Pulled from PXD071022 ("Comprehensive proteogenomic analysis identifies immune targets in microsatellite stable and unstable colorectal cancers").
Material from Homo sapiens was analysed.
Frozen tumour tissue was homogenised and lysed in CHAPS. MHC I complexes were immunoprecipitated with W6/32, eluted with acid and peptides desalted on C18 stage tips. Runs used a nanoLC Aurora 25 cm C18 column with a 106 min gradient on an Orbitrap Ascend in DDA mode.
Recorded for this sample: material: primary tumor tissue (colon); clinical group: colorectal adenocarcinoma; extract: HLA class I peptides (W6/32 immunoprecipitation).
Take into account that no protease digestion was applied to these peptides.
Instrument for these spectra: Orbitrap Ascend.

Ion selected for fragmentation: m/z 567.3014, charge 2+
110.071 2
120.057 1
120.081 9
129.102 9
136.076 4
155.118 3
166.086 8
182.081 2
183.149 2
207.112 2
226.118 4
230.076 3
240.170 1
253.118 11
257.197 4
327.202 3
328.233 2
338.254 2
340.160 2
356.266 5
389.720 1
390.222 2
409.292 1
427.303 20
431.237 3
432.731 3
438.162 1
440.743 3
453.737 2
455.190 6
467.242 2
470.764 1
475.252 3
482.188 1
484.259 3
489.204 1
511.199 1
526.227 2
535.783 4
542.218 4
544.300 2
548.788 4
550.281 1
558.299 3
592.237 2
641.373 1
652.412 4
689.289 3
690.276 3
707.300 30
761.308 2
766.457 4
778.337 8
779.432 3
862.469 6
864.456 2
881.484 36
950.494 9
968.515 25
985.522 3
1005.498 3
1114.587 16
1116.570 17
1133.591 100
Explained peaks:
| m/z | ion |
|---|---|
| 1133.591 | prec |
| 881.484 | b(8) |
| 707.300 | y(6) |
| 968.515 | b(9) |
| 427.303 | b(4) |
| 253.118 | y(2) |
| 120.081 | Imm-F |
| 166.086 | y(1) |
| 778.337 | y(7) |
| 455.190 | int. PQND |
| 356.266 | b(3) |
| 542.218 | int. PQNDS |
| 652.412 | b(6) |
| 766.457 | b(7) |
| 226.118 | int. PQ |
| 257.197 | b(2) |
| 690.276 | y(6)-NH3 |
| 1005.498 | y(9) |
| 689.289 | y(6)-H2O |
| 432.731 | b(8)-NH3^2 |
| 558.299 | prec-H2O^2 |
| 230.076 | int. ND |
| 340.160 | int. PQN |
| 338.254 | b(3)-H2O |
| 864.456 | b(8)-NH3 |
| 592.237 | y(5)-H2O |
| 761.308 | y(7)-NH3 |
| 482.188 | y(4) |
| 409.292 | b(4)-H2O |
| 240.170 | b(2)-NH3 |
Candidate peptides: {"KKVAPQNDSF": "99%"}
PTMs: none; Theoretical neutral mass: 1132.5877 Da; Error: +0.5 ppm; Bond coverage: 8 of 9; Protein: Far upstream element-binding protein 1 (FUBP1, Q96AE4); Taxon: Homo sapiens